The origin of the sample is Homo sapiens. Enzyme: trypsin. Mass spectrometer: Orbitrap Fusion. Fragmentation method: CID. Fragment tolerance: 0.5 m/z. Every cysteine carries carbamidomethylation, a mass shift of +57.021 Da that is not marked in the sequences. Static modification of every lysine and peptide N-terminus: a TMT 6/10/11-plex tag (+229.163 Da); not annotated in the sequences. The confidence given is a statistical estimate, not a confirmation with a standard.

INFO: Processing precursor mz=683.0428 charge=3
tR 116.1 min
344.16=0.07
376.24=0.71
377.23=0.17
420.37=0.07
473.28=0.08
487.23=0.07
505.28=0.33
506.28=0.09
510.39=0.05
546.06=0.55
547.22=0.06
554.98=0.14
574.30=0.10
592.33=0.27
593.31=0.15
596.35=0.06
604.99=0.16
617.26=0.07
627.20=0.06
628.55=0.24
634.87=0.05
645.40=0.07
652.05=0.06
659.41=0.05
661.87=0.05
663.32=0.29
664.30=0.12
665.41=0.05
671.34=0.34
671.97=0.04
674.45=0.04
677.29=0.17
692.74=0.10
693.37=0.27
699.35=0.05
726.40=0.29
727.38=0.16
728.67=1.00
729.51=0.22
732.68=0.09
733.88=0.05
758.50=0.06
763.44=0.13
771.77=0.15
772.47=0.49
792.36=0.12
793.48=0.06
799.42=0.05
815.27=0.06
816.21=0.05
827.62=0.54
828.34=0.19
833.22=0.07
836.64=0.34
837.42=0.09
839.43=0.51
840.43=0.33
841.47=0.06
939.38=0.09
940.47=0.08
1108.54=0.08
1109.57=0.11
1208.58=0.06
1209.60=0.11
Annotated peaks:
ion	m/z
y1 +K	376.24
y2 +E	505.28
y3 +S	592.33
y4 +A	663.32
y5 +E	792.36
y6 +F	939.38
y9 +PTA	1208.58
y9++	604.99
b1 +N	344.16
b4 +PGE	627.20
b5 +V	726.40
b6 +L	839.43
b9 +PTA	1108.54
b9++	554.98
b10++ +F	628.55
b11++ +E	693.37
b12++ +A	728.67
b13++ +S	771.77
b14++ +E	836.64
y2-H2O	487.23
y3-H2O	574.30
y4-H2O	645.40
b8-H2O++	510.39
b9-H2O++	546.06
b14-H2O++	827.62
prec-H2O+++	677.29
y1 isotope	377.23
y2 isotope	506.28
y4 isotope	664.30
b5 isotope	727.38
y5 isotope	793.48
b6 isotope	840.43
Suggested sequence: NPGEVLPTAFEASEK
Confidence: secure, 99%
Modifications: only the fixed ones | Chemical formula: C86[13C]8H149N19[15N]2O29 | Calculated mass: 2046.1039 Da | Precursor error: +1.3 ppm | Bonds covered: 10 of 14 | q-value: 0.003 | Source protein: Tubulointerstitial nephritis antigen-like (TINAGL1, Q9GZM7) | Organism: Homo sapiens | Specificity: one end was not made by the enzyme